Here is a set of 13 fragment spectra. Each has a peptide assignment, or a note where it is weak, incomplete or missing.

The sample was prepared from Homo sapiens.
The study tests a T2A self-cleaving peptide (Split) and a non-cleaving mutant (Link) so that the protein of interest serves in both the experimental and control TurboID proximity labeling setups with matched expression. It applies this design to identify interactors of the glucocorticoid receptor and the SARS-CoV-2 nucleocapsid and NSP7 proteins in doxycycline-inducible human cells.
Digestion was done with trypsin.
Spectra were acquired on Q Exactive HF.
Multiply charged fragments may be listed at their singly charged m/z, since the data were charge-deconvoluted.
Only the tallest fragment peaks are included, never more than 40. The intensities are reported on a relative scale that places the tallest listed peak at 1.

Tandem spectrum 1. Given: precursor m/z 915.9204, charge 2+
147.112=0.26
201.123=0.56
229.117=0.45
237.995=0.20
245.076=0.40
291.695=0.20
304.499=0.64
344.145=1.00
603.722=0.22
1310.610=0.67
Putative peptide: no peptide assigned

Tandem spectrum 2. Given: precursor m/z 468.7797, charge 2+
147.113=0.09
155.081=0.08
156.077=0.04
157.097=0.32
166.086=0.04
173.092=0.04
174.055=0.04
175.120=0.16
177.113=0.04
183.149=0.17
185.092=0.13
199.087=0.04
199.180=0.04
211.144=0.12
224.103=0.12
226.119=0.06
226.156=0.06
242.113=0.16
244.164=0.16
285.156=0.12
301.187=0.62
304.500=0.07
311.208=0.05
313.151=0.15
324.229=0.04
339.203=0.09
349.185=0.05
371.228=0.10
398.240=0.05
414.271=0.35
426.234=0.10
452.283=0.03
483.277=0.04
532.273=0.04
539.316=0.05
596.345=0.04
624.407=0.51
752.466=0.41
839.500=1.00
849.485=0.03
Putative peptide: PSGAPIIGPK
Probability correct: 0.90
Mods: none
Residues whose order the peaks leave open: P5-I6
Peak annotations: 147.11 is y1; 155.08 is int. GP; 157.10 is a2; 183.15 is int. PI-CO; 185.09 is b2; 211.14 is int. PI; 224.10 is b3-H2O; 226.12 is int. GAP; 226.16 is y2-H2O; 242.11 is b3; 244.16 is y2; 285.16 is a4; 301.19 is y3; 313.15 is b4; 324.23 is int. PII; 339.20 is int. GAPI; 414.27 is y4; 624.41 is y6; 752.47 is y8; 839.50 is y9

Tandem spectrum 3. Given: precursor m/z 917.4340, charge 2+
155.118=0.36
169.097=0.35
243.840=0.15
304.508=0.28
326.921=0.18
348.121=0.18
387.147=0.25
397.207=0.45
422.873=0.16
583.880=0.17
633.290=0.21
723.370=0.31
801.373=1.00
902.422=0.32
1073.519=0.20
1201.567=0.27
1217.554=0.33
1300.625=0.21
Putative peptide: DDGVFVQEVTQN(+0.98)SPAAR
Probability correct: 0.50
Not ruled out: DDGVFVQEVTQ(+0.98)NSPAAR, 0.35
Positional isomers that this scan does not fully resolve.
Peak annotations, assuming the first: 387.15 is b4; 633.29 is b6; 1073.52 is y10; 1201.57 is y11; 1300.63 is y12

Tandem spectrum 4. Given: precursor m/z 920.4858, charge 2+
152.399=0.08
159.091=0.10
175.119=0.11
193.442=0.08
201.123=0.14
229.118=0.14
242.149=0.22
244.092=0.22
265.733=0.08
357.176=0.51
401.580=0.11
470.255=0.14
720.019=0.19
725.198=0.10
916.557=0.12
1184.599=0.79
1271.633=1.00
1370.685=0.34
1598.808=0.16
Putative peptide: LQDLVSPVYSYLWTR
Probability correct: 0.90
Mods: none
Residues whose order the peaks leave open: L1-Q2, P7-T14
Peak annotations: 159.09 is Imm-W; 175.12 is y1; 201.12 is int. DL-CO; 229.12 is int. DL; 242.15 is b2; 244.09 is int. QD; 357.18 is b3; 470.26 is b4; 1184.60 is y9; 1271.63 is y10; 1370.69 is y11; 1598.81 is y13

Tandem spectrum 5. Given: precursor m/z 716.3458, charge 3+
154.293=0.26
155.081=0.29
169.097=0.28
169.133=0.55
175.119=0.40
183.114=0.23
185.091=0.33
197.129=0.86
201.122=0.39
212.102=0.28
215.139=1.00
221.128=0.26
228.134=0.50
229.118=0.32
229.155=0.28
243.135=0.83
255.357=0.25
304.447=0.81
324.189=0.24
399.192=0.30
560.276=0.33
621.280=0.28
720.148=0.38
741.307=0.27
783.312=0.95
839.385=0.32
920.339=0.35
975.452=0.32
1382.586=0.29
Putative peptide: ELLNPVVEFVSHPSTTC[+119.0041]R
Probability correct: 0.35
Peak annotations: 175.12 is y1; 215.14 is a2; 243.14 is b2; 783.31 is y6; 839.39 is y14++; 1382.59 is y11

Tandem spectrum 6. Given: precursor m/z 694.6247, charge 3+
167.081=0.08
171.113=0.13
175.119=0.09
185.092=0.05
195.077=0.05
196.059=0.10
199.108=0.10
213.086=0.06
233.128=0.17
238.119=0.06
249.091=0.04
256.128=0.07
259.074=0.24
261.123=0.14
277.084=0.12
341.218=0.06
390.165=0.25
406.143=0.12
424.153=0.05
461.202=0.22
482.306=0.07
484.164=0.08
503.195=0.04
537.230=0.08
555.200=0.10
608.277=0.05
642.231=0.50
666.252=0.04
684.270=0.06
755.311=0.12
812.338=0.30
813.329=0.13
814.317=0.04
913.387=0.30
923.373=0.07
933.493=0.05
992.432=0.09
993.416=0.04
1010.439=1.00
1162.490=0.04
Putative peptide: EM[+15.9949]FPYEASTPTGISASC[+119.0041]R
Probability correct: 0.40
Peak annotations: 171.11 is int. GI; 175.12 is y1; 199.11 is int. TP; 213.09 is b2-CH4SO; 233.13 is int. PY-CO; 238.12 is int. PTG-H2O; 249.09 is a2; 256.13 is int. PTG; 259.07 is b2-H2O; 261.12 is int. PY; 277.08 is b2; 390.17 is int. PYE; 406.14 is b3-H2O; 424.15 is b3; 461.20 is int. PYEA; 484.16 is y3; 503.20 is b4-H2O; 537.23 is int. FPYE; 555.20 is y4; 642.23 is y5; 666.25 is b5-H2O; 684.27 is b5; 755.31 is y6; 812.34 is y7; 913.39 is y8; 992.43 is y9-H2O; 993.42 is y9-NH3; 1010.44 is y9

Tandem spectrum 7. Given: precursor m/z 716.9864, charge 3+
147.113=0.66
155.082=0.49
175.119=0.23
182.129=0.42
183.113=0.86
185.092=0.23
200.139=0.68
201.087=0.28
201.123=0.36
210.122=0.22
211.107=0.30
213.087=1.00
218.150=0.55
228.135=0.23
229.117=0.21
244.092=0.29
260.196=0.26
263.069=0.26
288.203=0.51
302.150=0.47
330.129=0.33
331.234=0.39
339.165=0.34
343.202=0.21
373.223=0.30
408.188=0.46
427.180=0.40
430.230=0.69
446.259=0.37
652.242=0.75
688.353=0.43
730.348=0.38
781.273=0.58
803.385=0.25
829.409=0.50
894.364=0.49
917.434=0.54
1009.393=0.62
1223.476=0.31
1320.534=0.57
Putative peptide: GPFVEAEVPDVDLEC[+119.0041]PDAK
Probability correct: 0.40
Peak annotations: 147.11 is y1; 155.08 is b2; 185.09 is int. PD-CO; 200.14 is y2-H2O; 201.09 is int. EA; 201.12 is y2-NH3; 211.11 is int. VE-H2O; 213.09 is int. PD; 218.15 is y2; 229.12 is int. VE; 302.15 is b3; 330.13 is int. EAE; 427.18 is int. PDVD; 430.23 is y4; 652.24 is y5; 730.35 is b7; 781.27 is y6; 829.41 is b8; 894.36 is y7; 1009.39 is y8; 1223.48 is y10; 1320.53 is y11

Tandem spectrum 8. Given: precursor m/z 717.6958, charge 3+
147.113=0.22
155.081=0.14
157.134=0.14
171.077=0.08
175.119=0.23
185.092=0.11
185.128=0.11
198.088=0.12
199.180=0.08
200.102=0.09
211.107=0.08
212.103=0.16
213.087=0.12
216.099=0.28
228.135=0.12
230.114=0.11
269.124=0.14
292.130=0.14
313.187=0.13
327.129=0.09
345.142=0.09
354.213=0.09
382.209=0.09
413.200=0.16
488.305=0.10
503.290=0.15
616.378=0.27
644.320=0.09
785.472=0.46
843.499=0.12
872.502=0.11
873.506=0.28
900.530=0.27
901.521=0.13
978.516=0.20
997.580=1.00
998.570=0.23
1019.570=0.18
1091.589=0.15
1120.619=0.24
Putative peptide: YQLYDNEEVPGGGIITGIGR
Probability correct: 0.90
Mods: none
Peptide ends: one end was not made by the enzyme
Residues whose order the peaks leave open: Y1-Q2, L3-V9, G12-I14, T16-G19
Peak annotations: 175.12 is y1; 212.10 is int. PGG; 228.14 is int. GGI; 269.12 is int. PGGG; 292.13 is b2; 382.21 is int. PGGGI; 503.29 is y5; 616.38 is y6; 843.50 is y9; 900.53 is y10; 997.58 is y11

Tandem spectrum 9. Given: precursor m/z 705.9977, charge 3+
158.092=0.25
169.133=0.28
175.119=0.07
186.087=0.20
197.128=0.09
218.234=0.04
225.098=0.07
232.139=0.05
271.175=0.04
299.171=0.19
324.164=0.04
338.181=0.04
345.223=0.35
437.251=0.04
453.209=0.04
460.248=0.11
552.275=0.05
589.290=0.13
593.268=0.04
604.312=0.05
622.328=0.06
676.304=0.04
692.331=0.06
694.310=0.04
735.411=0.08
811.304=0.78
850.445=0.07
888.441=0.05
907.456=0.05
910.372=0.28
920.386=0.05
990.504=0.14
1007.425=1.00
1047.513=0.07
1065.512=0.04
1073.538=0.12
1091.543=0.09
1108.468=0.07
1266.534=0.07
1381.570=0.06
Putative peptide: NALVSHLDGTTPVC[+119.0041]EDIGR
Probability correct: 0.40
Peak annotations: 158.09 is a2; 169.13 is int. PV-CO; 175.12 is y1; 186.09 is b2; 197.13 is int. PV; 225.10 is int. SH; 232.14 is y2; 271.18 is a3; 299.17 is b3; 324.16 is int. VSH; 338.18 is int. SHL; 345.22 is y3; 437.25 is int. LVSH; 453.21 is int. SHLD; 460.25 is y4; 589.29 is y5; 604.31 is b6-H2O; 622.33 is b6; 735.41 is b7; 811.30 is y6; 850.45 is b8; 907.46 is b9; 910.37 is y7; 990.50 is b10-H2O; 1007.43 is y8; 1091.54 is b11-H2O; 1108.47 is y9; 1266.53 is y11; 1381.57 is y12

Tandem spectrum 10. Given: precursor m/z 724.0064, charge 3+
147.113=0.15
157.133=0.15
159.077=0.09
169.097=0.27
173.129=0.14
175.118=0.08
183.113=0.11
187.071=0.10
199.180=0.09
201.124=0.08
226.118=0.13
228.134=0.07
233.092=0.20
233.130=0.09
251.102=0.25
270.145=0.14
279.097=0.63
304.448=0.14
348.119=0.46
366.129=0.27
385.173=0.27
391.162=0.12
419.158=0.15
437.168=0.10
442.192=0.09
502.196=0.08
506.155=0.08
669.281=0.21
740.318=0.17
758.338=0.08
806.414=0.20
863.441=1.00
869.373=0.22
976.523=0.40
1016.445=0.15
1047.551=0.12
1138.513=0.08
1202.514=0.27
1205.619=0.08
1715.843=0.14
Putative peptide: YDSAPATDGSGTALGW(+15.99)TVAWK
Probability correct: 0.20
Not ruled out: YDSAPATDGSGTALGWTVAW(+15.99)K, 0.20
Positional isomers that this scan does not fully resolve.
Peak annotations, assuming the first: 147.11 is y1; 159.08 is int. SA; 169.10 is int. AP; 173.13 is int. TV-CO; 183.11 is int. TV-H2O; 201.12 is int. TV; 251.10 is a2; 270.15 is int. PAT; 279.10 is b2; 348.12 is b3-H2O; 366.13 is b3; 385.17 is int. PATD; 419.16 is b4-H2O; 437.17 is b4; 442.19 is int. PATDG; 806.41 is y6; 863.44 is y7; 976.52 is y8; 1047.55 is y9; 1205.62 is y11; 1715.84 is y17-H2O

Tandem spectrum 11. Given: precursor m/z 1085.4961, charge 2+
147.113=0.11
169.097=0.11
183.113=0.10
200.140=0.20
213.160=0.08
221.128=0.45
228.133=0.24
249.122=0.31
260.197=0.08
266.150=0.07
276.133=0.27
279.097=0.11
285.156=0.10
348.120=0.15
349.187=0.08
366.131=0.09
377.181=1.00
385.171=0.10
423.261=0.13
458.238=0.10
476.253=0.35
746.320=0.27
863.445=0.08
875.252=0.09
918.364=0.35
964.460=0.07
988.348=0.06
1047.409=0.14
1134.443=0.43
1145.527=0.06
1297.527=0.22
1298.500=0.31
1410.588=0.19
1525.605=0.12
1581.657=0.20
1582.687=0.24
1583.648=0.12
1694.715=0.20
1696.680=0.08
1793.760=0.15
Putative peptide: TFQVLGNLYSEGDC[+119.0041]TYLK
Probability correct: 0.40
Peak annotations: 147.11 is y1; 200.14 is int. QV-CO; 213.16 is int. VL; 221.13 is a2; 228.13 is int. QV; 249.12 is b2; 260.20 is y2; 276.13 is int. FQ; 285.16 is int. LGN; 349.19 is a3; 377.18 is b3; 423.26 is y3; 458.24 is b4-H2O; 476.25 is b4; 746.32 is y5; 918.36 is y7; 1047.41 is y8; 1134.44 is y9; 1410.59 is y11; 1581.66 is y13; 1694.72 is y14

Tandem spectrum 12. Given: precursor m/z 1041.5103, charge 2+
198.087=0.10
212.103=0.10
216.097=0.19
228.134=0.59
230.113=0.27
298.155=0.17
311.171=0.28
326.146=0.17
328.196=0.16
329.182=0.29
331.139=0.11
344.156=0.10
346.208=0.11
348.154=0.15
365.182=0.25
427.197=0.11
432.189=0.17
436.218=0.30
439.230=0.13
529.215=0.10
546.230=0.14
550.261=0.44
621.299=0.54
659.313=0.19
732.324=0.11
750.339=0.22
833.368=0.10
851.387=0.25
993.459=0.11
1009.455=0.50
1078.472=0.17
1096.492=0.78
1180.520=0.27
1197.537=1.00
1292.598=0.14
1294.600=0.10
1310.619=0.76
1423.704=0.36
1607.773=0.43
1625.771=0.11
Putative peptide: ASGRSEAGLHDREAFSVHR
Probability correct: 0.20
Not ruled out: QQTVMAIATKIALQM(+15.99)NC(+45.99)K(+27.99), 0.05
Peak annotations, assuming the first: 198.09 is b3-H2O; 216.10 is b3; 550.26 is y9-NH3++; 659.31 is b7; 1423.70 is y12

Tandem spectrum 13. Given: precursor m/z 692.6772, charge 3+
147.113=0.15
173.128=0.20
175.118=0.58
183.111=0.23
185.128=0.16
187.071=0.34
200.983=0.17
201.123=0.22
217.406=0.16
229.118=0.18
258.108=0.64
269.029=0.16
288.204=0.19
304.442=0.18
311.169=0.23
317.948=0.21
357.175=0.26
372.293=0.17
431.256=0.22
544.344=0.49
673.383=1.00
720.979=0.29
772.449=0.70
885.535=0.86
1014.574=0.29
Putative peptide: ADAVQDSEM(+15.99)VELVELE(+14.02)IR
Probability correct: 0.90
Mods: oxidation on M9 and methylation on E16
Residues whose order the peaks leave open: A1-D2, Q5-V10
Peak annotations: 175.12 is y1; 187.07 is b2; 201.12 is int. VE-CO; 229.12 is int. VE; 258.11 is b3; 288.20 is y2; 357.18 is b4; 431.26 is y3; 544.34 is y4; 673.38 is y5; 772.45 is y6; 885.54 is y7; 1014.57 is y8